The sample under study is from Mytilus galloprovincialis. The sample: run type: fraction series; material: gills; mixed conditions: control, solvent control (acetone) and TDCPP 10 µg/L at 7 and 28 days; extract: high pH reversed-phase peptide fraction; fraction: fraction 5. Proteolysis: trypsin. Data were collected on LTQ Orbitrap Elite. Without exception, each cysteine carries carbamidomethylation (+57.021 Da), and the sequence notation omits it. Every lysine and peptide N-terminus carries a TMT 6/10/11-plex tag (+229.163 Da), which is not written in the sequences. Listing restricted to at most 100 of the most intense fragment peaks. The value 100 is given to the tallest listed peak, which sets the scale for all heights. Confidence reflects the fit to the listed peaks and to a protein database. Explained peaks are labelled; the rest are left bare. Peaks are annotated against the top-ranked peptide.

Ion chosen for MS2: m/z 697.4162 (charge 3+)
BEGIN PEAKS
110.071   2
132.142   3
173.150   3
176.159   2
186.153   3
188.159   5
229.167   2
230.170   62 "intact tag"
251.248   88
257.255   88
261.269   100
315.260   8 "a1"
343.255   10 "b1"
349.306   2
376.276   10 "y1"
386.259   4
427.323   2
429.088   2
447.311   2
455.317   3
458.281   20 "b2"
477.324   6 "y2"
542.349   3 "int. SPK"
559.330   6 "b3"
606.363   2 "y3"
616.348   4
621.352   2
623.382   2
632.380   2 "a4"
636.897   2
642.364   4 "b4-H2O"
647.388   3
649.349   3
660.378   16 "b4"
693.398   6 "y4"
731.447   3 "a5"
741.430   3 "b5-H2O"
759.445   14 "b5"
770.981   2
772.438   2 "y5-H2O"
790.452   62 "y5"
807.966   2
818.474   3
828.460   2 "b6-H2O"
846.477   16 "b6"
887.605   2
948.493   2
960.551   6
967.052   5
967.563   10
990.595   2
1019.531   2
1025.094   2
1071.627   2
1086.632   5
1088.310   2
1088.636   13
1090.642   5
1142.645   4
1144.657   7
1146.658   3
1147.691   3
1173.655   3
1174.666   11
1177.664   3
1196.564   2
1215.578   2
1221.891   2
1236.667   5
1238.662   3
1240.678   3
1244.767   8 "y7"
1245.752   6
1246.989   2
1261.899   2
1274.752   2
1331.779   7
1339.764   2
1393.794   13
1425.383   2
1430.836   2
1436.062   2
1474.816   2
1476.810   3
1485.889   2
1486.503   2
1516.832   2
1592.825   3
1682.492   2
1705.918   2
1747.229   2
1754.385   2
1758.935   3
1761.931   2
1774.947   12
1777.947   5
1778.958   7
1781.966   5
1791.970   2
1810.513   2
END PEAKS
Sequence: IDTTVSPKPSETK 99%
PTMs: only the fixed ones | Chemical formula: C84[13C]12H163N18[15N]3O29 | Precursor error: +1.4 ppm | Matched intensity: 33% | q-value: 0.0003 | Protein's organism: Mytilus galloprovincialis | Measured neutral mass: 2089.227 Da